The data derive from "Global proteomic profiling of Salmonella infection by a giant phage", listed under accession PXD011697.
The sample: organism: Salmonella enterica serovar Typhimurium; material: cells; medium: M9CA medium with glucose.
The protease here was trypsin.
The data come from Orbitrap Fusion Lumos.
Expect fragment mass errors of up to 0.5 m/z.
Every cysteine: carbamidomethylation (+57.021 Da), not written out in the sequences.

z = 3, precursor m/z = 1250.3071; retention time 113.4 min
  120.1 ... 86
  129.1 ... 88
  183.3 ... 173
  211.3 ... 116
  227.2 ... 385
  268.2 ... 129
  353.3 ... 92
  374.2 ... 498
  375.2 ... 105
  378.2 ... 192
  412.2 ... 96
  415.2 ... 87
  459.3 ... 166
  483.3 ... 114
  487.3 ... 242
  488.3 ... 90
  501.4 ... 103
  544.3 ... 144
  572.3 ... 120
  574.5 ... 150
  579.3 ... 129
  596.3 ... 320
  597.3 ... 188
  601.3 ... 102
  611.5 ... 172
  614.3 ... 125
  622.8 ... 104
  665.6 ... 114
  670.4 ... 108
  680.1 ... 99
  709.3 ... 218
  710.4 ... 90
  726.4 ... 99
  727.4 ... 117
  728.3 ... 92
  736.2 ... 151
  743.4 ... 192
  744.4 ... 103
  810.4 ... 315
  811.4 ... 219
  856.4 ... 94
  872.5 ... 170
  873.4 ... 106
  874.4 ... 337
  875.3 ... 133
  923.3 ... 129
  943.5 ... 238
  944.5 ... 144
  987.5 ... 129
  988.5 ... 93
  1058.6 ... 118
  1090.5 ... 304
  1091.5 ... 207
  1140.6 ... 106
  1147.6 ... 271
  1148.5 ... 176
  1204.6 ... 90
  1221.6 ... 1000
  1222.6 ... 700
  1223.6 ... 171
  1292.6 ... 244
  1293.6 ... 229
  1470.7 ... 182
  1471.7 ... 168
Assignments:
m/z 378.2: y4
m/z 596.3: y5
m/z 709.3: y6
m/z 810.4: y7
m/z 923.3: y8
m/z 1221.6: y11
m/z 611.5: y11++
m/z 1292.6: y12
m/z 415.2: b4
m/z 743.4: b7
m/z 872.5: b8
m/z 943.5: b9
m/z 1090.5: b10
m/z 1147.6: b11
m/z 574.5: b11++
m/z 622.8: b12++
m/z 129.1: y1-H2O
m/z 1204.6: y11-NH3
m/z 726.4: b7-NH3
m/z 1470.7: b14 or b29++
m/z 120.1: immonium F
m/z 710.4: y6 isotope
m/z 744.4: b7 isotope
m/z 873.4: b8 isotope
m/z 944.5: b9 isotope
m/z 1148.5: b11 isotope
m/z 1222.6: y11 isotope
m/z 1293.6: y12 isotope
First choice: KASQNTIEAFGPLLPEFLGGSADLAPSNLTLW(diox)SGSK
Estimated confidence: 40%
Other candidates: something unlisted [60%]
Neutral mass: 3747.899 Da